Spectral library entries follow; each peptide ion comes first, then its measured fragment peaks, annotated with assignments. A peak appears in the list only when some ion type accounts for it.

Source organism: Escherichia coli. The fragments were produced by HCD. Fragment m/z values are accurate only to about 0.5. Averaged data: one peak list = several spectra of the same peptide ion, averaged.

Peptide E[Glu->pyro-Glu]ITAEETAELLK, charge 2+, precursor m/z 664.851
242.20 8 y2-H2O
260.23 15 y2
298.27 9 a3
308.23 44 b3-H2O
326.25 65 b3
369.29 9 a4
373.34 20 y3
379.20 36 b4-H2O
397.25 20 b4
484.37 9 y4-H2O
502.30 18 y4 or y9^2
526.22 15 b5
573.42 21 y5
674.54 44 y6
675.64 11 y6 M+1
785.50 22 y7-H2O
786.40 9 y7-H2O M+1
803.50 73 y7
804.54 24 y7 M+1
914.48 21 y8-H2O
932.54 100 y8
933.51 35 y8 M+1
1003.55 25 y9
1004.60 11 y9 M+1
Assignment confidence: 0.98

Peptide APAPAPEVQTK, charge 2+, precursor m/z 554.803
129.04 19 y1-H2O
140.99 35 a2
147.10 13 y1
169.01 73 b2
222.10 8 b3-H2O
240.04 37 b3
248.11 6 y2
337.17 5 b4
351.20 16 y6^2
376.27 10 y3
386.86 4 y7^2
435.29 34 y8^2
470.98 12 y9^2
519.53 12 y10^2
545.62 15 prec-H2O^2
701.38 81 y6
702.44 9 y6 M+1
733.52 7 b8
772.43 22 y7
773.41 4 y7 M+1
851.49 5 y8-H2O
869.50 100 y8
870.60 16 y8 M+1
940.57 43 y9
941.57 14 y9 M+1
944.53 6 b10-H2O
945.48 12 b10-NH3
Assignment confidence: 0.99

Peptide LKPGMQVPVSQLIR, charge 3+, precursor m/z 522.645
242.22 6 b2
401.31 6 y3
406.91 33 y7^2
426.37 4 b8^2
529.39 7 y4
616.48 42 y5
617.47 21 y5 M+1
638.43 5 b6-NH3
655.48 12 b6
715.45 16 y6
716.49 8 y6 M+1
754.54 11 b7
755.55 6 b7 M+1
812.51 100 y7
813.48 45 y7 M+1
1039.60 4 y9
Assignment confidence: 0.99